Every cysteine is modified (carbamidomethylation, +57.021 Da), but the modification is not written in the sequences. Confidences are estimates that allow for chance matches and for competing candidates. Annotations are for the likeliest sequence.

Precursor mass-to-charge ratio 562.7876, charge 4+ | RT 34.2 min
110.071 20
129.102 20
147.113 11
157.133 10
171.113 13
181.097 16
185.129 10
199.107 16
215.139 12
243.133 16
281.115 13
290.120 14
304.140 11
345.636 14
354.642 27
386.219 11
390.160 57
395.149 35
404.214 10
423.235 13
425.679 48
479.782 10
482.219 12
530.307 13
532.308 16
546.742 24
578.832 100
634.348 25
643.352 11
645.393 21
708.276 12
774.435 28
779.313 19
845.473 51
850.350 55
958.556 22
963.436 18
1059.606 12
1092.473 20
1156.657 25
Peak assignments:
- imm(H), 110.071
- y1-H2O+, 129.102
- y1+, 147.113
- AL-CO internal, 157.133
- PT-CO internal, 171.113
- PT-H2O internal, 181.097
- AL internal, 185.129
- PT internal, 199.107
- TL internal, 215.139
- LE internal, 243.133
- b5-H2O++, 281.115
- b5++, 290.120
- b6-H2O++, 345.636
- b6++, 354.642
- y10+++, 386.219
- b7++, 390.160
- b3+, 395.149
- y3+, 404.214
- y7++, 423.235
- b8++, 425.679
- y8++, 479.782
- b9++, 482.219
- y9++, 530.307
- y4+, 532.308
- b10++, 546.742
- y10++, 578.832
- y11-H2O++, 634.348
- y11++, 643.352
- y5+, 645.393
- b6+, 708.276
- y6+, 774.435
- b7+, 779.313
- y7+, 845.473
- b8+, 850.350
- y8+, 958.556
- b9+, 963.436
- y9+, 1059.606
- b10+, 1092.473
- y10+, 1156.657
Sequence: PCHPSEAALEPTLAELKEQK
Estimated probability: 0.99
Mods: only the fixed ones
Calculated monoisotopic mass: 2247.1205 Da
Share of listed intensity explained: 99%
Cleavages seen: 15 of 19
Measured neutral mass: 2247.121 Da
Order taken from the database: P1-H3, P4-S5, E18-Q19

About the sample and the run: Sample details: run type: standard. How were the ions fragmented? By HCD. No biological sample was used; the peptides were synthesised.